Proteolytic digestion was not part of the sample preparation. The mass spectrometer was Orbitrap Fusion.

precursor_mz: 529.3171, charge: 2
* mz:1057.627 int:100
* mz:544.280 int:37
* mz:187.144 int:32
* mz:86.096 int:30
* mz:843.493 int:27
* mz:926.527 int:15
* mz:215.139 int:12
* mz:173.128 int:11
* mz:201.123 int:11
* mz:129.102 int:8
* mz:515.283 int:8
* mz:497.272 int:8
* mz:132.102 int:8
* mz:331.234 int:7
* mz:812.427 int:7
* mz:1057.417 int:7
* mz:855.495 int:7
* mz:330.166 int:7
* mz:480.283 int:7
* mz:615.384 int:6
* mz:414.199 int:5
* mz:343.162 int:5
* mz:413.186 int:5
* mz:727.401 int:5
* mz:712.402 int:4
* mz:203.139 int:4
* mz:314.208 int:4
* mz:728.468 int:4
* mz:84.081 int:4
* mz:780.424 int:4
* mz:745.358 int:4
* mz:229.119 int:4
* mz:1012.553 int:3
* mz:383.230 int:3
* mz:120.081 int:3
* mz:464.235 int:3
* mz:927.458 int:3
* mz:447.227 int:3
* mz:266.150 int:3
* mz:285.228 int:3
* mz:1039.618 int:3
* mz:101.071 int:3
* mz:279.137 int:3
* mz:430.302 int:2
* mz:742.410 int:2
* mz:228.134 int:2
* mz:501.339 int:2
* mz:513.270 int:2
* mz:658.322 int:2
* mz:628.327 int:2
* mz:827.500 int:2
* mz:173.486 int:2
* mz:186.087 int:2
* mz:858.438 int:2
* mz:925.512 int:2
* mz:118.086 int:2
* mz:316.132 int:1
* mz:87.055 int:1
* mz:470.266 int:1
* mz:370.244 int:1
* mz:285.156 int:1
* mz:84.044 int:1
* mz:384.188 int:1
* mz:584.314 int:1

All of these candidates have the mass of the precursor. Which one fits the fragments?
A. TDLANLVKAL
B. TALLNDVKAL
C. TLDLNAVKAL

C

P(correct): 0.99
Peaks accounted for: y_1 132.10 | y_2 203.14 | y_3 331.23 | y_4 430.30 | y_5 501.34 | y_6 615.38 | y_7 728.47 | y_8 843.49 | b_2 215.14 | b_3 330.17 | b_6 628.33 | b_7 727.40 | b_8 855.50 | b_9 926.53 | y_3-17 314.21 | a_2 187.14 | a_8 827.50 | precursor 1057.63 | internal-NAV 285.16 | internal-DLN 343.16 | internal-AVKA 370.24 | internal-DLNA 414.20 | imm. K-17 84.08 | imm. L/I 86.10 | imm. N 87.06
Probable second peptide in the scan: SLISNPPAM[Oxidation]I/2 at m/z 529.78, with b_2 201.12 | y_2 279.14 | y_4 447.23 | b_5 515.28 | y_5 544.28 | y_6 658.32 | y_7 745.36 | b_8 780.42 | y_8 858.44 | b_9 927.46